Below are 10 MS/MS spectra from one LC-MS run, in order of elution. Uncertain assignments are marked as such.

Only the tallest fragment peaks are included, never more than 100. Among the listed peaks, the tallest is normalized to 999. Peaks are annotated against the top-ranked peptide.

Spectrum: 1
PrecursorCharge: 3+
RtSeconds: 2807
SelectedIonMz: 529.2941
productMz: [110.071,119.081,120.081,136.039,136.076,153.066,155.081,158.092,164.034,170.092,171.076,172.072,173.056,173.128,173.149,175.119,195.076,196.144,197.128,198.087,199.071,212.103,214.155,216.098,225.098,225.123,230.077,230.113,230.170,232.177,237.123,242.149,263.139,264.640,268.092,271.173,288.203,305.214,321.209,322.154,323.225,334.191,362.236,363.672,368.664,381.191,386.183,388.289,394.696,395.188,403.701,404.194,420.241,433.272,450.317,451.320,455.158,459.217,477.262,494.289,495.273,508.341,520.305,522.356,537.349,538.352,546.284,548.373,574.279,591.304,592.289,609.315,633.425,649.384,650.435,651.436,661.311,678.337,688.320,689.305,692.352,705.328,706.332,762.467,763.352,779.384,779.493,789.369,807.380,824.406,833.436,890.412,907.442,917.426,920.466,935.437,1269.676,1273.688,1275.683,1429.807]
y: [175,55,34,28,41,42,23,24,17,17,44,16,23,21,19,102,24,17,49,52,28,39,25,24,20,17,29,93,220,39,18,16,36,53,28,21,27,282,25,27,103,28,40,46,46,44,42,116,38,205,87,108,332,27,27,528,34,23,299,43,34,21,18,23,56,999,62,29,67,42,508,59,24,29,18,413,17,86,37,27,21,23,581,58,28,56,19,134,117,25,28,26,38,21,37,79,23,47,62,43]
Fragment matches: {"451.32": "y1 +K[TMTpro]", "538.35": "y2 +S", "651.44": "y3 +L", "779.49": "y4 +Q", "420.24": "b1 +[TMTpro]-D", "477.26": "b2 +G", "592.29": "b3 +N[Deamidated]", "706.33": "b4 +N", "807.38": "b5 +T", "935.44": "b6 +Q", "633.43": "y3-H2O", "762.47": "y4-NH3", "574.28": "b3-H2O", "688.32": "b4-H2O", "689.31": "b4-NH3", "789.37": "b5-H2O", "917.43": "b6-H2O", "678.34": "a4", "779.38": "a5", "907.44": "a6", "173.06": "int(GN[Deamidated])", "198.09": "int(NT-H2O)", "212.10": "int(TQ-H2O)", "214.16": "int(QL-CO)", "216.10": "int(NT)", "230.08": "int(N[Deamidated]N)", "230.11": "int(TQ)", "242.15": "int(QL)", "305.21": "tag ion"}
Ranked matches:
- [TMTpro]-DGN[Deamidated]NTQLSK[TMTpro]	0.75
- [TMTpro]-DGNN[Deamidated]TQLSK[TMTpro]	0.20
Too few site-determining ions to place the modification firmly.

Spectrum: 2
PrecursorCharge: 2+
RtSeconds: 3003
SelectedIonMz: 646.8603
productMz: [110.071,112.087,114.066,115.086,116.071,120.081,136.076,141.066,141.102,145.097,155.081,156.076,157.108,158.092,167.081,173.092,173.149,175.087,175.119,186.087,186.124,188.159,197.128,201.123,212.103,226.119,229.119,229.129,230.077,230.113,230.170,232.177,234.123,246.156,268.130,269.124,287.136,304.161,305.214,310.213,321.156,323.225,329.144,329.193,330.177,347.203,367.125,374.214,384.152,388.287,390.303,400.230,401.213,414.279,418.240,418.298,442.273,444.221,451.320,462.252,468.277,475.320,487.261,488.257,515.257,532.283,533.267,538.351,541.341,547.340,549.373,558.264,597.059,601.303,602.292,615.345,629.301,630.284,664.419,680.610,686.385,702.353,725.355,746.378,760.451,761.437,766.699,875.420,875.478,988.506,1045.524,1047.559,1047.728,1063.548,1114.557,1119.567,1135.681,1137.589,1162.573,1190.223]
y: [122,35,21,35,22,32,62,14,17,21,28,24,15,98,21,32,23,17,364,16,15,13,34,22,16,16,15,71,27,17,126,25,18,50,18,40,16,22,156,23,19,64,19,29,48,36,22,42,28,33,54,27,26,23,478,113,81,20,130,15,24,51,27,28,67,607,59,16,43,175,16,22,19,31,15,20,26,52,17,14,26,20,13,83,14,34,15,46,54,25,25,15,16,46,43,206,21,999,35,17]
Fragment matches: {"175.12": "y1 +R", "246.16": "y2 +A", "347.20": "y3 +T", "418.24": "y4 +A", "533.27": "y5 +N[Deamidated]", "746.38": "y7 +VN", "875.42": "y8 +E", "418.30": "b1 +[TMTpro]-I", "547.34": "b2 +E", "760.45": "b4 +VN", "875.48": "b5 +N[Deamidated]", "1047.56": "b7 +AT", "157.11": "y1-H2O", "158.09": "y1-NH3", "229.13": "y2-NH3", "329.19": "y3-H2O", "330.18": "y3-NH3", "400.23": "y4-H2O", "401.21": "y4-NH3", "515.26": "y5-H2O", "629.30": "y6-H2O", "630.28": "y6-NH3", "390.30": "a1", "329.14": "int(VNN[Deamidated])", "112.09": "imm. R-NH3", "305.21": "tag ion"}
Ranked matches:
- [TMTpro]-IEVNN[Deamidated]ATAR	0.75
- [TMTpro]-IEVN[Deamidated]NATAR	0.25
Too few site-determining ions to place the modification firmly.

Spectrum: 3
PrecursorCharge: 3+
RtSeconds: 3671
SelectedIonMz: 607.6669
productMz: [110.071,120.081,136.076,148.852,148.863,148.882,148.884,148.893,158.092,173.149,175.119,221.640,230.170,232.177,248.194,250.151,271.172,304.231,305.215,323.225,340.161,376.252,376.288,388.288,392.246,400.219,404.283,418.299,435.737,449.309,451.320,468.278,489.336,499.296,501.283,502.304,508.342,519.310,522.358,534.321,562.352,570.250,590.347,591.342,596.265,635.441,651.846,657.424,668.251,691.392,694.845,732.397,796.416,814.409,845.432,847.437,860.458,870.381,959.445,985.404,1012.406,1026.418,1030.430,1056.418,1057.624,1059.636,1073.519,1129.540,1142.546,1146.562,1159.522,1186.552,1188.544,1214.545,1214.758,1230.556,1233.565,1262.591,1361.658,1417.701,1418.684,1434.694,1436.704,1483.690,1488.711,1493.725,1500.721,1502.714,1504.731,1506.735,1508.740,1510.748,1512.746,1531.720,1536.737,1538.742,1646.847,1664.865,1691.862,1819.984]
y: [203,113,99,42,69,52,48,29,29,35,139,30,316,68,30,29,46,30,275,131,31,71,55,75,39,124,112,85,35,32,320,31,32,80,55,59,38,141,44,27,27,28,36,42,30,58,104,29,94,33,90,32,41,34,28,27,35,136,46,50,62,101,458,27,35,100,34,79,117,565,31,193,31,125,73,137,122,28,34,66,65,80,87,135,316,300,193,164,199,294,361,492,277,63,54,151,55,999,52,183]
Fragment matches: {"451.32": "y1 +K[TMTpro]", "522.36": "y2 +A", "635.44": "y3 +L", "501.28": "y6++ +QTD[Cation:Na]", "651.85": "y9++ +ATE", "1417.70": "y10 +D", "404.28": "b1 +[TMTpro]-V", "519.31": "b2 +D", "590.35": "b3 +A", "691.39": "b4 +T", "1186.55": "b8", "376.29": "a1", "562.35": "a3", "305.22": "tag ion"}
Ranked matches:
- [TMTpro]-VDATEQTDLAK[TMTpro] with a sodium ion in place of a proton (+21.982 Da) (unlocalised)	0.40
- anything else	0.60

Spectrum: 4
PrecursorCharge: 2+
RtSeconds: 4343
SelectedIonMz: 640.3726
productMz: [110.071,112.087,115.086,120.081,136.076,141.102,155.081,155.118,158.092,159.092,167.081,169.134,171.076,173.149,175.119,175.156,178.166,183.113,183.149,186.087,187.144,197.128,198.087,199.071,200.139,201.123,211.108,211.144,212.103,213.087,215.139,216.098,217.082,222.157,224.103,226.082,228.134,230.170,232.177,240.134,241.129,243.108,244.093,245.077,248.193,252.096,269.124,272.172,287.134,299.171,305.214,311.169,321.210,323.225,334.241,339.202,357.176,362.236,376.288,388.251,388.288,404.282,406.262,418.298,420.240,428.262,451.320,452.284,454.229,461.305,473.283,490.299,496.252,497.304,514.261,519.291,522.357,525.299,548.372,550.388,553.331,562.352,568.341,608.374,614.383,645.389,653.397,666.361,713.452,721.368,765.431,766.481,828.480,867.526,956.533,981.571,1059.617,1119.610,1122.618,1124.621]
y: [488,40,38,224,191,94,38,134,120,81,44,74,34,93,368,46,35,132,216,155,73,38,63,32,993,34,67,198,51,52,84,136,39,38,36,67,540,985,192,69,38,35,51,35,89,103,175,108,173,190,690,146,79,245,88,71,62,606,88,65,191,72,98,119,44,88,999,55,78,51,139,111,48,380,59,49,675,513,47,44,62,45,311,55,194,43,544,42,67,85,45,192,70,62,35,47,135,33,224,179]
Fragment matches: {"451.32": "y1 +K[TMTpro]", "522.36": "y2 +A", "653.40": "y3 +M", "766.48": "y4 +L", "867.53": "y5 +T", "981.57": "y6 +N", "228.13": "b2 +NI", "299.17": "b3 +A", "514.26": "b5 +NT", "211.11": "b2-NH3", "496.25": "b5-H2O", "200.14": "a2", "269.12": "int(ANT-H2O)", "287.13": "int(ANT)", "305.21": "tag ion"}
Ranked matches:
- NIANTLMAK[TMTpro]	0.99

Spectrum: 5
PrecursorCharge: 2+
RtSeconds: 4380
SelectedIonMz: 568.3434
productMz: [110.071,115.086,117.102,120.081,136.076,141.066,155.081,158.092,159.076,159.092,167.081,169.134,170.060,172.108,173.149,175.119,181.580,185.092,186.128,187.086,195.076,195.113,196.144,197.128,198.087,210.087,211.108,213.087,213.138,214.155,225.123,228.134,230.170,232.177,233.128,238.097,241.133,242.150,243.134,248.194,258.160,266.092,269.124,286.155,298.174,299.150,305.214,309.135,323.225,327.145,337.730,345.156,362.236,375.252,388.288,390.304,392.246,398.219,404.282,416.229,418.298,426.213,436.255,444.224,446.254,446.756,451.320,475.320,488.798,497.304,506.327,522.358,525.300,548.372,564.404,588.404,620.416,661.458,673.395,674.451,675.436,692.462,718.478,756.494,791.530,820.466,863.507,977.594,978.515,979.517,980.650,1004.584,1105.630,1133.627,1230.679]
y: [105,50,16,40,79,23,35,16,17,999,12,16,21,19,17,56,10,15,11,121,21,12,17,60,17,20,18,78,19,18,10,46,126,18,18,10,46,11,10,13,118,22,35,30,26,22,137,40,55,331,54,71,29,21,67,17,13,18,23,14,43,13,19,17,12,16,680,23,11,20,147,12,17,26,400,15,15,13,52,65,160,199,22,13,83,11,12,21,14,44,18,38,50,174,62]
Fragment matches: {"451.32": "y1 +K[TMTpro]", "564.40": "y2 +L", "692.46": "y3 +Q", "791.53": "y4 +V", "159.08": "b2 +GT", "345.16": "b3 +W", "444.22": "b4 +V", "674.45": "y3-H2O", "675.44": "y3-NH3", "141.07": "b2-H2O", "327.15": "b3-H2O", "426.21": "b4-H2O", "416.23": "a4", "214.16": "int(QL-CO)", "228.13": "int(VQ)", "242.15": "int(QL)", "258.16": "int(WV-CO)", "286.16": "int(WV)", "159.09": "imm. W", "305.21": "tag ion"}
Ranked matches:
- GTWVQLK[TMTpro]	0.95

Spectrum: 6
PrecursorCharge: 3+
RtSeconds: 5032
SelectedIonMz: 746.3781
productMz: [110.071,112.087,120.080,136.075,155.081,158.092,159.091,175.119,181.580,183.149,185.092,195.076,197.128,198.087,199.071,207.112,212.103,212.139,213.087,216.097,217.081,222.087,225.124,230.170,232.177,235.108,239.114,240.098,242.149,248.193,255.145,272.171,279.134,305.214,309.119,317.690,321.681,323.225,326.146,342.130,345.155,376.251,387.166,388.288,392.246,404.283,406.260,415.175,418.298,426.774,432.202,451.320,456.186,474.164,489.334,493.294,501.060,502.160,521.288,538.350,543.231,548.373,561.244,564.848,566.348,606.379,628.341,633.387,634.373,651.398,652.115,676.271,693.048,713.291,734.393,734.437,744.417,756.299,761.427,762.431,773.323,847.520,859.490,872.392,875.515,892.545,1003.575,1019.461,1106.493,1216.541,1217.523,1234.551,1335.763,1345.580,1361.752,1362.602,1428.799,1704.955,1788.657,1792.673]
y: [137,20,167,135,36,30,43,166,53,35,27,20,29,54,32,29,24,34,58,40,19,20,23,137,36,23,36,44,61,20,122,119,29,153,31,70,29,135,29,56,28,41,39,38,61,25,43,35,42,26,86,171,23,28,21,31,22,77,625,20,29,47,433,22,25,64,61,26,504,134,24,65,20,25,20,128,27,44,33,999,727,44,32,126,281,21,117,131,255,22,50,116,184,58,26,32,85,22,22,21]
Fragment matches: {"175.12": "y1 +R", "272.17": "y2 +P", "432.20": "y3 +C[Carbamidomethyl]", "561.24": "y4 +E", "676.27": "y5 +D", "773.32": "y6 +P", "387.17": "y6++", "872.39": "y7 +V", "1019.46": "y8 +F", "1106.49": "y9 +S", "1234.55": "y10 +Q", "1362.60": "y11 +Q", "392.25": "b1 +[TMTpro]-S", "521.29": "b2 +E", "634.37": "b3 +L", "762.43": "b4 +Q", "875.52": "b5 +I", "1003.58": "b6 +Q", "158.09": "y1-NH3", "255.15": "y2-NH3", "415.18": "y3-NH3", "543.23": "y4-H2O", "756.30": "y6-NH3", "1216.54": "y10-H2O", "1217.52": "y10-NH3", "1345.58": "y11-NH3", "744.42": "b4-H2O", "493.29": "a2", "606.38": "a3", "734.44": "a4", "847.52": "a5", "185.09": "int(PD-CO)", "197.13": "int(VP)", "198.09": "int(QS-H2O)", "207.11": "int(SF-CO)", "213.09": "int(PD)", "216.10": "int(QS)", "235.11": "int(SF)", "242.15": "int(LQ)", "342.13": "int(PDE)", "502.16": "int(PDEC[Carbamidomethyl])", "112.09": "imm. R-NH3", "120.08": "imm. F", "305.21": "tag ion"}
Ranked matches:
- [TMTpro]-SELQIQQSFVPDEC[Carbamidomethyl]PR	0.99

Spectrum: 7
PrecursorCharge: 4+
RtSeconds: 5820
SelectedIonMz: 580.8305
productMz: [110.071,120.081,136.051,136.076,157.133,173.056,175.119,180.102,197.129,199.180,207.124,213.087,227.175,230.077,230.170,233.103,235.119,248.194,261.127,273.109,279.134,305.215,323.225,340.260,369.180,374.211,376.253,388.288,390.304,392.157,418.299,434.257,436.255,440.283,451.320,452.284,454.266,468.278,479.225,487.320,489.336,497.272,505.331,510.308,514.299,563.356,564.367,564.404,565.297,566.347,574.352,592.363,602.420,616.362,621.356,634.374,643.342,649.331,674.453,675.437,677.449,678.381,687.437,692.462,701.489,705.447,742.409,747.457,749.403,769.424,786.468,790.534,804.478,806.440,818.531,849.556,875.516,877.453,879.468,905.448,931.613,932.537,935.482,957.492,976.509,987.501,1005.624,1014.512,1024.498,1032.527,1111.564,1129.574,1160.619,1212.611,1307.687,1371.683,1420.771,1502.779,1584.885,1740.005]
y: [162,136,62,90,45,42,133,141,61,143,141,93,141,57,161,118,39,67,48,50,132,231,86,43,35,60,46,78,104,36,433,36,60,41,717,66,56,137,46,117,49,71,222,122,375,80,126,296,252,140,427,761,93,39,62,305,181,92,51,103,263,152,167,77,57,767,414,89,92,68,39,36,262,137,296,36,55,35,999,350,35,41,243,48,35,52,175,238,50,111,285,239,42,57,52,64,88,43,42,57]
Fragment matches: {"175.12": "y1 +R", "514.30": "y4 +PLE", "643.34": "y5 +E", "742.41": "y6 +V", "879.47": "y7 +H", "1032.53": "y8 +H[Oxidation]", "1129.57": "y9 +P", "565.30": "y9++", "1502.78": "y12 +ILM[Oxidation]", "418.30": "b1 +[TMTpro]-L", "505.33": "b2 +S", "592.36": "b3 +S", "705.45": "b4 +L", "818.53": "b5 +I", "931.61": "b6 +I", "497.27": "y4-NH3", "1014.51": "y8-H2O", "1111.56": "y9-H2O", "1212.61": "y10-CH4SO", "1371.68": "y11-H2O", "487.32": "b2-H2O", "574.35": "b3-H2O", "687.44": "b4-H2O", "390.30": "a1", "564.37": "a3", "677.45": "a4", "790.53": "a5", "199.18": "int(LI-CO)", "227.18": "int(LI)", "261.13": "int(LM[Oxidation])", "340.26": "int(LII)", "374.21": "int(ILM[Oxidation])", "110.07": "imm. H", "305.22": "tag ion"}
Ranked matches:
- [TMTpro]-LSSLIILM[Oxidation]PH[Oxidation]HVEPLER	0.70
- anything else	0.30

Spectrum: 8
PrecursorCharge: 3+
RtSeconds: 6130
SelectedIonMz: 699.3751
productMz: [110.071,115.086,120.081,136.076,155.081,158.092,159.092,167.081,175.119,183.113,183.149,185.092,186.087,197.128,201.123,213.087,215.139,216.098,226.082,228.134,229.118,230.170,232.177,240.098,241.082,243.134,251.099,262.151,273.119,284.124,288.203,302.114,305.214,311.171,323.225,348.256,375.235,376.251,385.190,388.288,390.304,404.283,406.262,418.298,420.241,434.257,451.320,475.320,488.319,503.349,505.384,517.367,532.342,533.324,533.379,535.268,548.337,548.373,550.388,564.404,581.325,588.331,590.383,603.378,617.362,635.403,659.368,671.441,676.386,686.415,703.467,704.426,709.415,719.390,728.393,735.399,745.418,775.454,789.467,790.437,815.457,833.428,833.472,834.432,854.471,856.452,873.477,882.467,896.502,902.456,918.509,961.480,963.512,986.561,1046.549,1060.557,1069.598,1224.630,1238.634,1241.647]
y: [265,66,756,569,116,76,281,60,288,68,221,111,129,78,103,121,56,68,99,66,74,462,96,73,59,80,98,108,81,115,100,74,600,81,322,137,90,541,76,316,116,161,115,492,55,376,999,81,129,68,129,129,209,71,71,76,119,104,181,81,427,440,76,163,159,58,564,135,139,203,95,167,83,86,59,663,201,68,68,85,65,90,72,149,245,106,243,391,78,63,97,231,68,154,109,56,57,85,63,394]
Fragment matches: {"175.12": "y1 +R", "262.15": "y2 +S", "375.24": "y3 +L", "488.32": "y4 +L", "617.36": "y5 +E", "745.42": "y6 +Q", "873.48": "y7 +Q", "986.56": "y8 +L", "418.30": "b1 +[TMTpro]-L", "532.34": "b2 +N", "603.38": "b3 +A", "704.43": "b4 +T", "833.47": "b5 +E", "158.09": "y1-NH3", "728.39": "y6-NH3", "856.45": "y7-NH3", "1069.60": "y9-CH4SO", "686.42": "b4-H2O", "815.46": "b5-H2O", "390.30": "a1", "305.21": "tag ion"}
Ranked matches:
- [TMTpro]-LNATEEM[Oxidation]LQQELLSR with an M+1 precursor	0.99

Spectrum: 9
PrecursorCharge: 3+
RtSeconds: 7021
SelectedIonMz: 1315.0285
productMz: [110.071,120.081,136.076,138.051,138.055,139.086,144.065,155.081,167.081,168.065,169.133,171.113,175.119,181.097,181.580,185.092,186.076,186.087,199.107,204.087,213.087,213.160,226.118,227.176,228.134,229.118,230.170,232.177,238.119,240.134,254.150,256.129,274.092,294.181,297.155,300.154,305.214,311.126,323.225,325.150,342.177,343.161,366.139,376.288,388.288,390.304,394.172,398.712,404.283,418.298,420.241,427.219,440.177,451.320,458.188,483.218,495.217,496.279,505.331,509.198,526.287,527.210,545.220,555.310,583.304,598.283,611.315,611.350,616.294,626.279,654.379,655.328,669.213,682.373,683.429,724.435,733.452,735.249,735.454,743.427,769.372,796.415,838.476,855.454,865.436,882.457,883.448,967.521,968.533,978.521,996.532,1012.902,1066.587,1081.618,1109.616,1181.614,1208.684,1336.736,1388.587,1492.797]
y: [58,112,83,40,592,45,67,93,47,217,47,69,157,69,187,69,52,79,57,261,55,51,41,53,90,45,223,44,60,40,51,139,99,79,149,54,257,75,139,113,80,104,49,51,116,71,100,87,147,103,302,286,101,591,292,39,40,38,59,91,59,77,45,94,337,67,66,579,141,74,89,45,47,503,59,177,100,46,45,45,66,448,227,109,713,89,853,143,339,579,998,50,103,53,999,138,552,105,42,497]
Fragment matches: {"451.32": "y1 +K[TMTpro]", "611.35": "y2 +C[Carbamidomethyl]", "724.44": "y3 +I", "838.48": "y4 +N", "967.52": "y5 +E", "1066.59": "y6 +V", "1181.61": "y7 +D", "1492.80": "y10 +PTL", "420.24": "b1 +[TMTpro]-D", "583.30": "b2 +Y", "682.37": "b3 +V", "796.42": "b4 +N", "883.45": "b5 +S", "996.53": "b6 +L", "1109.62": "b7 +L", "1208.68": "b8 +V", "1336.74": "b9 +Q", "865.44": "b5-H2O", "978.52": "b6-H2O", "555.31": "a2", "654.38": "a3", "855.45": "a5", "968.53": "a6", "1081.62": "a7", "155.08": "int(PG)", "171.11": "int(PT-CO)", "181.10": "int(PT-H2O)", "186.09": "int(QG)", "199.11": "int(PT)", "213.16": "int(LV)", "227.18": "int(LL)", "228.13": "int(VQ)", "229.12": "int(LD)", "238.12": "int(PGT-H2O)", "256.13": "int(PGT)", "325.15": "int(VEN-H2O)", "342.18": "int(VQGG)", "343.16": "int(VEN)", "427.22": "int(PTLD)", "458.19": "int(DVEN)", "526.29": "int(PTLDV)", "545.22": "int(PGTSDS)", "655.33": "int(PTLDVE)", "136.08": "imm. Y", "305.21": "tag ion"}
Ranked matches:
- [TMTpro]-DYVNSLLVQGGVGSLPGTSDSVPTLDVENIC[Carbamidomethyl]K[TMTpro] with an M+1 precursor	0.99

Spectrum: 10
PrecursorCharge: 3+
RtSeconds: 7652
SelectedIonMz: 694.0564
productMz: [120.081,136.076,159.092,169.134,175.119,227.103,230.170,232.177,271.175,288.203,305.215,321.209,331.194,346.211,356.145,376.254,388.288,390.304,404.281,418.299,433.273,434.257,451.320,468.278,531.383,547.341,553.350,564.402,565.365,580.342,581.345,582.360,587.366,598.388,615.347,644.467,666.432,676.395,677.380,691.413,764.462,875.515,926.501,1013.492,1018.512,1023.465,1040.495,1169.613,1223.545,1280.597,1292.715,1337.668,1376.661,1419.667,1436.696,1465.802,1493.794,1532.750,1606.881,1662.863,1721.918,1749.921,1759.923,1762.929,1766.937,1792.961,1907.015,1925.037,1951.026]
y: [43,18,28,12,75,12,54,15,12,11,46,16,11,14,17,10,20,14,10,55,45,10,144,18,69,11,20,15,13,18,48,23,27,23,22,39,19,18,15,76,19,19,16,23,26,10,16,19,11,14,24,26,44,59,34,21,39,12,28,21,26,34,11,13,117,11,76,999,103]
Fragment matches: {"175.12": "y1 +R", "288.20": "y2 +L", "587.37": "y4 +IW", "1018.51": "y8", "1436.70": "y12", "1662.86": "y14 +LI", "418.30": "b1 +[TMTpro]-L", "531.38": "b2 +L", "644.47": "b3 +I", "1493.79": "b11", "1606.88": "b12 +I", "1792.96": "b13 +W", "271.18": "y2-NH3", "1223.55": "y10-NH3", "1419.67": "y12-NH3", "1532.75": "y13-NH3", "390.30": "a1", "1465.80": "a11", "159.09": "imm. W", "305.22": "tag ion"}
Ranked matches:
- [TMTpro]-LLIPVAEGMNEIWLR, carrying a sodium ion in place of a proton (+21.982 Da) at an undetermined site	0.90

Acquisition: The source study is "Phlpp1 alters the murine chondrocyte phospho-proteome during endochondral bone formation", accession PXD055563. The specimen is from Mus musculus. Digestion was done with trypsin. Instrument = Orbitrap Fusion Lumos.